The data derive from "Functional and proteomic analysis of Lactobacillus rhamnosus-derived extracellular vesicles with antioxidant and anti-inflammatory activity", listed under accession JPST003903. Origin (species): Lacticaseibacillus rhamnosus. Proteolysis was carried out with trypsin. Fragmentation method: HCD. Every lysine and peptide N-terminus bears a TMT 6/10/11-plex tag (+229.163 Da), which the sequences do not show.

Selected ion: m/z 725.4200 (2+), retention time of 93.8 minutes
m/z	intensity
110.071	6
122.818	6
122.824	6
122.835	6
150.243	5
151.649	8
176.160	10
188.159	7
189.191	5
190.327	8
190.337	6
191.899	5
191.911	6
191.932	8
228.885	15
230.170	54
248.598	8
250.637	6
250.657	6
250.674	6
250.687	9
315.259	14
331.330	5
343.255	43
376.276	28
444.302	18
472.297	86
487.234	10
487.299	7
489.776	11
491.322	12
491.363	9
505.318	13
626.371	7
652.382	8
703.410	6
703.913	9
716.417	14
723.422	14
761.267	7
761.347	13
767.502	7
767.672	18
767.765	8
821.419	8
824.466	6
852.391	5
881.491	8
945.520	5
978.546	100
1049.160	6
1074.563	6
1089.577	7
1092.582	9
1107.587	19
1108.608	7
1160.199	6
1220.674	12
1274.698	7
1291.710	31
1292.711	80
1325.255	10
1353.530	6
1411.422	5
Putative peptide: LEPGTAFEK
Confidence in the match: very strong, 99%
Theoretical neutral mass: 1448.8281 Da | Mass error: -1.8 ppm | Order not fixed by the main ion series: none
Peak annotations:
y1 +K: 376.28
y2 +E: 505.32
y3 +F: 652.38
y4 +A: 723.42
y5 +T: 824.47
y6 +G: 881.49
y7 +P: 978.55
y7^2: 489.78
y8 +E: 1107.59
b1 +L: 343.26
b2 +E: 472.30
b4 +PG: 626.37
b7 +TAF: 945.52
b8 +E: 1074.56
y8-H2O: 1089.58
a1: 315.26
a2: 444.30
precursor-H2O^2: 716.42
whole tag: 230.17